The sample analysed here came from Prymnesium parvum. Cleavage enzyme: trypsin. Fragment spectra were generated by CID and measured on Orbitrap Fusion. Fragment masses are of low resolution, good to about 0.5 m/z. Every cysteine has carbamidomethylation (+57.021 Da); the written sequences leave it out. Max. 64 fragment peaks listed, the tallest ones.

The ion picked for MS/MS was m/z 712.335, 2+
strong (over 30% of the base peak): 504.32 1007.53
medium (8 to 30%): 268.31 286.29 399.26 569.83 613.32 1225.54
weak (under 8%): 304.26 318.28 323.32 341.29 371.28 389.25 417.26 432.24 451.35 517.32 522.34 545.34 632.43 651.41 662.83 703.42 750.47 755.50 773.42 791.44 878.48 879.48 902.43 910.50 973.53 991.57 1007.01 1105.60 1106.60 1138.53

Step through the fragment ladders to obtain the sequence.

The 2+ precursor at m/z 712.335 corresponds to a neutral mass of 1422.655 Da.

y fragments, read from the C-terminus, starting with one water and one proton (19.018):
y2 304.26: +285.24 = a gap that fits E + R, or V + W (order open)
y3 451.35: +147.09 = F
y4 522.34: +70.99 = A
y5 651.41: +129.07 = E
y7 910.50: +259.09 = a gap that fits C(+57.02) + V, or K/Q + M (order open)
y8 1007.53: +97.03 = P
y9 1138.53: +131.00 = M
y10 1225.54: +87.01 = S
The last y ion falls 198.12 short of MH+, which corresponds to a gap that fits P + T, or V + V (order open)

b ladder, starting at 1.007 for a proton, read from the N-terminus:
b(n) 286.29: +285.28 = a gap that fits E + R, or V + W (order open)
b(n) 417.26: +130.97 = M
b(n) 773.42: +356.16 = a gap (residues unknown)
b(n) 902.43: +129.01 = E
b(n) 973.53: +71.10 = A
The gap from the last b ion to the whole peptide (MH+, less water) is 432.12, which corresponds to a gap (residues unknown)

Combined: [198.12 Da]SMP[259.09 Da]EAF[285.24 Da]. These steps give only the mass of each gap.

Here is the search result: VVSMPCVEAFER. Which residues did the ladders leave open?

198.12 Da is VV, whose residues add up to 198.137.
259.09 Da is C[Carbamidomethyl]V, whose residues add up to 259.099.
285.24 Da is ER, whose residues add up to 285.144.
Its calculated mass is 1422.664 Da, and the precursor gives 1422.655.

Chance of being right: 99%
Identified fragments: {"268.31": "b3-18", "286.29": "b3", "304.26": "y2", "389.25": "a4", "399.26": "b4-18", "417.26": "b4", "451.35": "y3", "504.32": "y8^2", "522.34": "y4", "569.83": "y9^2", "613.32": "y10^2", "651.41": "y5", "662.83": "y11^2", "703.42": "p-18^2", "755.50": "b7-18", "773.42": "b7", "902.43": "b8", "910.50": "y7", "973.53": "b9", "1007.53": "y8", "1138.53": "y9", "1225.54": "y10"}